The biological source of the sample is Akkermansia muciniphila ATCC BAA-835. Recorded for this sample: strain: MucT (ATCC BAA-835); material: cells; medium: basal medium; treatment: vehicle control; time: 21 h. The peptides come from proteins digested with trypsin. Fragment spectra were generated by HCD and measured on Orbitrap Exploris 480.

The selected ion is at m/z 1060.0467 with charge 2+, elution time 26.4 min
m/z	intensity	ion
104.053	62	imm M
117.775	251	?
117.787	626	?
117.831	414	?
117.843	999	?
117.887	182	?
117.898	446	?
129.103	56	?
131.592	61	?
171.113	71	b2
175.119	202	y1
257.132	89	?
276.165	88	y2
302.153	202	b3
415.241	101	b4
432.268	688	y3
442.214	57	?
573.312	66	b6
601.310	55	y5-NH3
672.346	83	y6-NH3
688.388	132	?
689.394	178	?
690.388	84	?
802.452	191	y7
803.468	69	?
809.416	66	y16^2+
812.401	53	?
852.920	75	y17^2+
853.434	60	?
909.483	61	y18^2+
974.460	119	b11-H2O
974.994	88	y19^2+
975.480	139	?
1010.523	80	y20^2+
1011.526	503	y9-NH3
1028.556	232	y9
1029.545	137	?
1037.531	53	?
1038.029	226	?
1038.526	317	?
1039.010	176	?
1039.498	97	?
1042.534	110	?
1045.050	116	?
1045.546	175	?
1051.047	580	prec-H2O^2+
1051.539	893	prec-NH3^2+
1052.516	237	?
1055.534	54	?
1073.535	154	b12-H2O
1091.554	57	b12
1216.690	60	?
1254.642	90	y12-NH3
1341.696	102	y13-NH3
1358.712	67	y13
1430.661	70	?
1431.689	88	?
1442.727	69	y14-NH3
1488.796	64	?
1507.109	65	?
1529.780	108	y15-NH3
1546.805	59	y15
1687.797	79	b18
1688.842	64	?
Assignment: VAMLSASTSGSVPELAADRTR
Estimated confidence: almost certain, 99%
Modified residues: none
Elemental formula: C87H151N27O32S
Precursor error: +2.3 ppm
Share of listed intensity explained: 47%
Backbone bonds with an ion: 12 of 20
Protein's organism: Akkermansia muciniphila
Observed mass: 2118.079 Da